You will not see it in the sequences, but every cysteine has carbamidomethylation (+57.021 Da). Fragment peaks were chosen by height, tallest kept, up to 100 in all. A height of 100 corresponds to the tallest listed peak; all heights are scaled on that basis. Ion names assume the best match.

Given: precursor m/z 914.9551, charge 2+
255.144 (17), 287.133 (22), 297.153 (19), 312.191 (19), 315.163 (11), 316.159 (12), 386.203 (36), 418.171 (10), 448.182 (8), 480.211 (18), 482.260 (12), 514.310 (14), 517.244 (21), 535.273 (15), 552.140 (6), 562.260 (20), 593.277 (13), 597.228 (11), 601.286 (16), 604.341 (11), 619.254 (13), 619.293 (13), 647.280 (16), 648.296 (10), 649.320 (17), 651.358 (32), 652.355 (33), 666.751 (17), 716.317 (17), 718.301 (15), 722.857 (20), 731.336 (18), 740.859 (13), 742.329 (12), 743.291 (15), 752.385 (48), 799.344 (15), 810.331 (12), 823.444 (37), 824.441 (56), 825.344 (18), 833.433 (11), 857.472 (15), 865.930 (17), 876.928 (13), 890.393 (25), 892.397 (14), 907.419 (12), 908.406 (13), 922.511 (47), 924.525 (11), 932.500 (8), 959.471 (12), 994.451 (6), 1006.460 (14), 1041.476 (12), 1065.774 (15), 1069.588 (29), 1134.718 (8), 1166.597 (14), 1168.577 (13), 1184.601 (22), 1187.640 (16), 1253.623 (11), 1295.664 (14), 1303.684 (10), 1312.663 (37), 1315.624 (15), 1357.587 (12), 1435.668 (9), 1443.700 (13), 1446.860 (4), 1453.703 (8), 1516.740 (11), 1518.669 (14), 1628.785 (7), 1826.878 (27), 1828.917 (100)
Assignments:
| m/z | ion |
|---|---|
| 651.358 | y(5)+ |
| 823.444 | y(7)+ +AT |
| 922.511 | y(8)+ +V |
| 1069.588 | y(9)+ +F |
| 1184.601 | y(10)+ +D |
| 1312.663 | y(11)+ +Q |
| 1443.700 | y(12)+ +M |
| 1628.785 | y(14)+ +NA |
| 315.163 | b(3)+ +VTN |
| 386.203 | b(4)+ +A |
| 517.244 | b(5)+ +M |
| 1006.460 | b(9)+ |
| 1315.624 | b(12)+ +ATH |
| 255.144 | y(2)-NH3+ |
| 1166.597 | y(10)-H2O+ |
| 297.153 | b(3)-H2O+ |
| 742.329 | b(7)-H2O+ |
| 743.291 | b(7)-NH3+ |
| 287.133 | int TNA |
Suggested sequence: VTNAMQDFVATHLEPR - high
Modified residues: none
Elemental formula: C79H125N23O25S
Precursor mass error: +1.0 ppm
Backbone bonds with an ion: 10 of 15
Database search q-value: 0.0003
Source protein: Dynein axonemal heavy chain 1 (Dnah1, E9Q8T7)
Residues: 3621-3636
Organism: Mus musculus
Precursor neutral mass: 1827.896 Da

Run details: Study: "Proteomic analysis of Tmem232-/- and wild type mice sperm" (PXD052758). Derived from Mus musculus. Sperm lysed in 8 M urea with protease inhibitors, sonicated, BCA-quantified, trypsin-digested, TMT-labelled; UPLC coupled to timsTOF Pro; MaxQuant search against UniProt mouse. For digestion, trypsin was used. MS used: timsTOF Pro. Multiply charged fragments may be listed at their singly charged m/z, since the data were charge-deconvoluted.